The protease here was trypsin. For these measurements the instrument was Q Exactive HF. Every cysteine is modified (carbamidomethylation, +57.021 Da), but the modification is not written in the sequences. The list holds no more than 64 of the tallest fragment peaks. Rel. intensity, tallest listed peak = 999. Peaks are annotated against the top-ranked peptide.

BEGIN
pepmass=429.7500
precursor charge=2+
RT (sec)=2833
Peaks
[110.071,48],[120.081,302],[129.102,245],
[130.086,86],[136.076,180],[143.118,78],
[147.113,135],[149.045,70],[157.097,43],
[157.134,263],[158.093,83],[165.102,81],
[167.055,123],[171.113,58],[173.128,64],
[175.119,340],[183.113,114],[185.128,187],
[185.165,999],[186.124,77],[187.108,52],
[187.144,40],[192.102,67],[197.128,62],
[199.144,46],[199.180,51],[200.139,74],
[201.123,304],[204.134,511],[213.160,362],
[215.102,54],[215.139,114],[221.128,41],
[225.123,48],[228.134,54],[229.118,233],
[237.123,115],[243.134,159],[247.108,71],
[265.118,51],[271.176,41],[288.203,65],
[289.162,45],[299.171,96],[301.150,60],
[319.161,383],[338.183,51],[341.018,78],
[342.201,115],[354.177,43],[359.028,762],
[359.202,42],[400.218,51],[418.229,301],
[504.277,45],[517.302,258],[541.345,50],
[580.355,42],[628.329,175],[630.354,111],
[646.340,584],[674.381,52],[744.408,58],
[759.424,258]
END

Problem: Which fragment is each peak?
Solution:
| m/z | ion |
|---|---|
| 129.102 | y1-H2O |
| 130.086 | y1-NH3 |
| 147.113 | y1 |
| 185.165 | a2 |
| 186.124 | y2-H2O |
| 187.108 | y2-NH3 |
| 199.144 | internal-VV |
| 201.123 | internal-EV-CO |
| 204.134 | y2 |
| 213.160 | b2 |
| 215.102 | internal-VD |
| 215.139 | internal-LE-CO |
| 225.123 | internal-LE-H2O |
| 229.118 | internal-EV |
| 243.134 | internal-LE |
| 301.150 | y3-H2O |
| 319.161 | y3 |
| 342.201 | b3 |
| 400.218 | y4-H2O |
| 418.229 | y4 |
| 517.302 | y5 |
| 628.329 | y6-H2O |
| 646.340 | y6 |
| 759.424 | y7 |

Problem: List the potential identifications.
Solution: VLEVVDGK
Match confidence: almost certain, 99%

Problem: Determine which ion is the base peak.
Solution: It is a2 at m/z 185.165: the first 2 residues (VL), charge 1+, minus CO.

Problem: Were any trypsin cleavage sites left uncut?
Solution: No missed cleavages.